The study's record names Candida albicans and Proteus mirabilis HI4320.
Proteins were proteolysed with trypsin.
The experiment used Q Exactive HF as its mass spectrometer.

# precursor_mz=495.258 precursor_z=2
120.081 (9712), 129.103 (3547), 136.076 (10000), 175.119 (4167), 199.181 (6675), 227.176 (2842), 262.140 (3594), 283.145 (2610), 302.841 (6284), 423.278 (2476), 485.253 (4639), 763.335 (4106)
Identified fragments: 120.081 imm F, 136.076 imm Y, 175.119 y1, 199.181 a2, 227.176 b2, 485.253 y3, 763.335 y5
Best candidate: LIYDYFR
Conf.: good, 85%
Modifications: none
Molecular formula: C49H68N10O12
Backbone bonds with an ion: 3 of 6
Source protein: Glutamate synthase [NADPH] large chain (gltB, B4EXM7)
Protein positions: 501-507
Measured neutral mass: 988.501 Da